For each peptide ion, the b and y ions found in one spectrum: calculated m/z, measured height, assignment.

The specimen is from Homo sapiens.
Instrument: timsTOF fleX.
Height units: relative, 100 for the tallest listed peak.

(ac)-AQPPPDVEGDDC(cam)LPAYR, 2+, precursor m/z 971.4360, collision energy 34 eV
```
242.114/76 b2
339.166/66 b3
506.272/100 y4
747.367/39 b7
1066.462/64 y9
1294.573/54 y11
1603.706/11 y14
```

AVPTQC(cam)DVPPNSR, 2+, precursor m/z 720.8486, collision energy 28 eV
```
570.299/70 y5
657.302/51 b6
669.368/100 y6
944.425/48 y8
1072.484/53 y9
```

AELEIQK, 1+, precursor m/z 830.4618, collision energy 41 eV
```
275.171/60 y2
314.171/61 b3
388.255/61 y3
443.214/63 b4
517.298/100 y4
556.298/65 b5
630.382/73 y5
759.425/82 y6
```

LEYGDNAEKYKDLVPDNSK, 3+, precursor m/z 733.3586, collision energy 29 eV
```
243.134/72 b2
508.275/41 y9++
560.267/59 y5
578.246/52 b5
810.915/50 y14++
819.904/77 b14++
868.429/49 y15++
868.430/66 b15++
925.944/73 b16++
978.471/100 y17++
1042.992/77 y18++
```

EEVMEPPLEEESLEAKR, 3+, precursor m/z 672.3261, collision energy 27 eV
```
358.161/16 b3
489.201/21 b4
616.378/15 y5
618.244/13 b5
650.841/17 y11++
699.367/100 y12++
715.297/2 b6
763.888/28 y13++
829.409/36 y14++
878.943/28 y15++
1090.537/9 y9
1300.674/2 y11
1399.593/4 b12
```

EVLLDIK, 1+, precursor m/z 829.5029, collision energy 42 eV
```
229.118/70 b2
375.224/100 y3
455.286/55 b4
488.308/69 y4
570.313/78 b5
601.392/43 y5
683.397/72 b6
700.460/38 y6
```

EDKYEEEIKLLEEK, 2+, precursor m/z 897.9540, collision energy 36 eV
```
276.155/67 y2
405.198/100 y3
518.282/36 y4
665.278/51 b5
759.461/63 y6
794.320/69 b6
872.545/52 y7
1036.447/62 b8
1130.630/67 y9
```

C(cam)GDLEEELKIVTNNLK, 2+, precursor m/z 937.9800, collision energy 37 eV
```
333.086/57 b3
488.283/75 y4
575.213/56 b5
589.330/77 y5
688.399/100 y6
704.256/42 b6
801.483/55 y7
833.298/22 b7
1042.662/72 y9
1074.477/32 b9
1171.704/49 y10
1187.561/46 b10
1286.630/39 b11
1300.747/36 y11
```

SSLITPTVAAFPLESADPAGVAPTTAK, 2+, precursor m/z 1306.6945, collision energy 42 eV
```
288.155/80 b3
502.287/100 b5
517.298/46 y5
588.335/56 y6
744.425/53 y8
799.456/66 b8
870.493/55 b9
912.515/43 y10
1088.599/56 b11
1298.735/67 b13
```

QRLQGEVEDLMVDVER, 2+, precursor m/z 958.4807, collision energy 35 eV
```
403.230/59 y3
518.257/100 y4
861.450/30 y7
1055.512/42 b9
1105.519/31 y9
```

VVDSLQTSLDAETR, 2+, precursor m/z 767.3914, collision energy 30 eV
```
276.167/65 y2
314.171/44 b3
401.203/34 b4
405.209/50 y3
476.246/46 y4
514.287/25 b5
591.273/40 y5
642.346/48 b6
704.357/45 y6
743.393/22 b7
791.389/29 y7
830.425/30 b8
892.437/100 y8
1020.496/34 y9
1058.536/27 b10
1129.573/42 b11
1133.580/21 y10
1220.612/30 y11
1258.616/35 b12
1335.639/32 y12
```